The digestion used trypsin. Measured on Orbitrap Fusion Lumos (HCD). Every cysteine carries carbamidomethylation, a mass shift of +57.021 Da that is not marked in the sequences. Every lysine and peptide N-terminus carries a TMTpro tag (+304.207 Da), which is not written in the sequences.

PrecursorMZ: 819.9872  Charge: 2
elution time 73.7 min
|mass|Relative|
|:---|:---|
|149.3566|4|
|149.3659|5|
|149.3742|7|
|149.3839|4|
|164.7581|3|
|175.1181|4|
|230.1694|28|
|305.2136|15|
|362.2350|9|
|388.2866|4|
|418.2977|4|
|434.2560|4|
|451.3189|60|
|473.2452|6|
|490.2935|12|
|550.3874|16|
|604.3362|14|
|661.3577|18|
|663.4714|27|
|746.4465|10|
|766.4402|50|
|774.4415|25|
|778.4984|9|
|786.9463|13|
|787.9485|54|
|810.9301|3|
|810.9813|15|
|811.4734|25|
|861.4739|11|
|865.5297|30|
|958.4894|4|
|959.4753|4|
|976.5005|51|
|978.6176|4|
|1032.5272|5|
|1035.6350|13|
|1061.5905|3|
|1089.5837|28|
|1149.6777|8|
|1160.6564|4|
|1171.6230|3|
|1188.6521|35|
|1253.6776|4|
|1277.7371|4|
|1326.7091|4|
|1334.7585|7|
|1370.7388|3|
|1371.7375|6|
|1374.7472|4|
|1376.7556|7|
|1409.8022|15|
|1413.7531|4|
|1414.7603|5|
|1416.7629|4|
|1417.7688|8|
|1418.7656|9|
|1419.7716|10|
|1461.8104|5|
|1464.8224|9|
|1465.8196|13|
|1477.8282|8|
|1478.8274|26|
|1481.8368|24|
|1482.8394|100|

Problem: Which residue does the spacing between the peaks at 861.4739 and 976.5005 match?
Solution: Taking the difference yields 115.0266, in agreement with aspartate (D), residue mass 115.0269.

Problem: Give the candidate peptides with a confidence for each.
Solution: GQNGISDLVK
Probability: 99%
Other candidates: none

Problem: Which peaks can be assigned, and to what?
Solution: 451.3189 = y1; 976.5005 = b7; 1188.6521 = b9; 865.5297 = y5; 1089.5837 = b8; 663.4714 = y3; 774.4415 = b5; 811.4734 = p-NH3 2+; 661.3577 = b4; 550.3874 = y2; 305.2136 = whole tag; 810.9813 = p-H2O 2+; 604.3362 = b3; 1035.6350 = y7; 490.2935 = b2; 861.4739 = b6; 746.4465 = a5; 778.4984 = y4; 362.2350 = b1; 1149.6777 = y8; 1160.6564 = a9; 978.6176 = y6; 959.4753 = b7-NH3; 1277.7371 = y9; 958.4894 = b7-H2O; 1171.6230 = b9-NH3; 1061.5905 = a8

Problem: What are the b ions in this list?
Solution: b1, b2, b3, b4, b5, b6, b7, b8 and b9.

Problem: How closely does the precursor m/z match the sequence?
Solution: That is an error of 0.0 ppm, since the calculated m/z is 819.9872.

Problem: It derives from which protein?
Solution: L-lactate dehydrogenase A chain (LDHA, P00338), residues 296 to 305.

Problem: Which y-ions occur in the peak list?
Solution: y1, y2, y3, y4, y5, y6, y7, y8 and y9.